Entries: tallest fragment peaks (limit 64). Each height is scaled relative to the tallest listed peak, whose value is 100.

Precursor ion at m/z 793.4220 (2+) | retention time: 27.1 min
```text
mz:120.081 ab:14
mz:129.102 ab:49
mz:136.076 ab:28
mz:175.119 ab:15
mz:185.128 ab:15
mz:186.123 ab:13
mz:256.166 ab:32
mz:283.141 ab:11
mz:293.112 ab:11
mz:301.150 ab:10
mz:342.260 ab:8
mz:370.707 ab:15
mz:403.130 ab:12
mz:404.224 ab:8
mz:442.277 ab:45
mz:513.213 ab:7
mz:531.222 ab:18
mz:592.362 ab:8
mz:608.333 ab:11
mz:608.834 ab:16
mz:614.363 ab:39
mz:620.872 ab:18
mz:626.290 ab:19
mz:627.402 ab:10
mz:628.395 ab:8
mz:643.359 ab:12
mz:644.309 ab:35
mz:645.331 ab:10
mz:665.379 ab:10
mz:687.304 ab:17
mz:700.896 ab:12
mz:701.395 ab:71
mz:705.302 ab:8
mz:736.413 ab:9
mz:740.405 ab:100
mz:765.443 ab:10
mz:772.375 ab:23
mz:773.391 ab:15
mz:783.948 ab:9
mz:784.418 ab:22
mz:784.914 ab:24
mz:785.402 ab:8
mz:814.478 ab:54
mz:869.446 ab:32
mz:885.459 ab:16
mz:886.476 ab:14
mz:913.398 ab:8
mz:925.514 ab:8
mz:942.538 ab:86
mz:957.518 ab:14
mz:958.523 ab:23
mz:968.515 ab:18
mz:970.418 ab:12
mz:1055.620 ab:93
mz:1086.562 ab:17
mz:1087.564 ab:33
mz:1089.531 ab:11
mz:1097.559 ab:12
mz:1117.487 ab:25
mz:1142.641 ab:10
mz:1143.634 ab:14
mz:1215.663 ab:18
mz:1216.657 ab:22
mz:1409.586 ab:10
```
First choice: (+26.02)-CTDGKLQLSPIAGTR
Certainty: 0.85
Also possible: anything else (confidence 0.15)
Bonds covered: 9 of 14
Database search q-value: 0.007
Protein: Anthranilate synthase (Amuc_1531, B2ULG5)
Location: 263-277
Taxon: Akkermansia muciniphila
Measured neutral mass: 1584.829 Da
Peak labels: 175.119 [y1+] | 185.128 [internal IA] | 186.123 [internal GK] | 301.150 [internal DGK] | 403.130 [b4+] | 404.224 [y4+] | 513.213 [b5-H2O+] | 531.222 [b5+] | 592.362 [y11++] | 614.363 [y6+] | 620.872 [y12++] | 644.309 [b6+] | 701.395 [y7+] | 784.418 [parent-H2O++] | 784.914 [parent-NH3++] | 814.478 [y8+] | 885.459 [b8+] | 925.514 [y9-NH3+] | 942.538 [y9+] | 1055.620 [y10+]

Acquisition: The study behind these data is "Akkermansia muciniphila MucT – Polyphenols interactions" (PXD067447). This one is from Akkermansia muciniphila ATCC BAA-835. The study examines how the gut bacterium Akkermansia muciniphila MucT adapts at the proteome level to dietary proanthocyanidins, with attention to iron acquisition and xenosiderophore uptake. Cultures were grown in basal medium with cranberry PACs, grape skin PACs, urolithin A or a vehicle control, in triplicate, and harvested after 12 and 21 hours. Conditions of this sample: strain: MucT (ATCC BAA-835); material: cells; medium: basal medium; treatment: vehicle control; time: 12 h. Protein digestion was performed with trypsin. Which instrument and fragmentation? Orbitrap Exploris 480 and HCD.